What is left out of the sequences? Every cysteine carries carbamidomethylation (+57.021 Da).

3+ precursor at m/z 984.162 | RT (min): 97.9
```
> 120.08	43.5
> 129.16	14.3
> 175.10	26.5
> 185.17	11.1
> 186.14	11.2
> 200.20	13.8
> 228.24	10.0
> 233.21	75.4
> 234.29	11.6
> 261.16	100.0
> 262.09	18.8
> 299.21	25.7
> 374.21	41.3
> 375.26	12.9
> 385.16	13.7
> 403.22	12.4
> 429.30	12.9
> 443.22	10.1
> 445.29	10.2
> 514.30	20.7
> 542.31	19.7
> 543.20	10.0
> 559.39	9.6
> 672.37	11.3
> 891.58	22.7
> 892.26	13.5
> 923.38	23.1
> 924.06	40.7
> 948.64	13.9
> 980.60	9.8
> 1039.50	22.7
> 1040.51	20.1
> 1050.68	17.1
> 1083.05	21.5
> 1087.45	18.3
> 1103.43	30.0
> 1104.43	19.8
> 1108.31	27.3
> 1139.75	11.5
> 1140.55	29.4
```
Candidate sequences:
1. FLLANLNGFN(+0.98)PATDMVKPEEM(+15.99)VVLDR [0.25]
2. FLLANLN(+0.98)GFNPATDMVKPEEM(+15.99)VVLDR [0.25]
3. FLLANLNGFN(+0.98)PATDM(+15.99)VKPEEMVVLDR [0.10]
4. anything else [0.40]
Localization is not certain.
Neutral mass: 2949.464 Da
Ion assignments (best match):
```
> 120.08	43.5 F immonium
> 129.16	14.3 n/a
> 175.10	26.5 y1
> 185.17	11.1 n/a
> 186.14	11.2 n/a
> 200.20	13.8 n/a
> 228.24	10.0 n/a
> 233.21	75.4 a2
> 234.29	11.6 n/a
> 261.16	100.0 b2
> 262.09	18.8 n/a
> 299.21	25.7 n/a
> 374.21	41.3 b3
> 375.26	12.9 b3 isotope
> 385.16	13.7 y3-H2O
> 403.22	12.4 y3
> 429.30	12.9 n/a
> 443.22	10.1 n/a
> 445.29	10.2 b4
> 514.30	20.7 n/a
> 542.31	19.7 b5-NH3
> 543.20	10.0 n/a
> 559.39	9.6 b5
> 672.37	11.3 b6
> 891.58	22.7 n/a
> 892.26	13.5 n/a
> 923.38	23.1 y16(2+)
> 924.06	40.7 n/a
> 948.64	13.9 n/a
> 980.60	9.8 n/a
> 1039.50	22.7 n/a
> 1040.51	20.1 n/a
> 1050.68	17.1 n/a
> 1083.05	21.5 y19(2+)
> 1087.45	18.3 b10-H2O
> 1103.43	30.0 y9
> 1104.43	19.8 y9 isotope
> 1108.31	27.3 n/a
> 1139.75	11.5 n/a
> 1140.55	29.4 n/a
```

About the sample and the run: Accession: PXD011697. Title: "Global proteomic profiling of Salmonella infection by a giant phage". Taxonomy: Salmonella phage SPN3US. Sample conditions: material: cells; medium: M9CA medium with glucose. Digestion of the proteins employed trypsin. Instrument: Orbitrap Fusion Lumos. Low-resolution MS/MS; allow 0.5 m/z on fragment masses.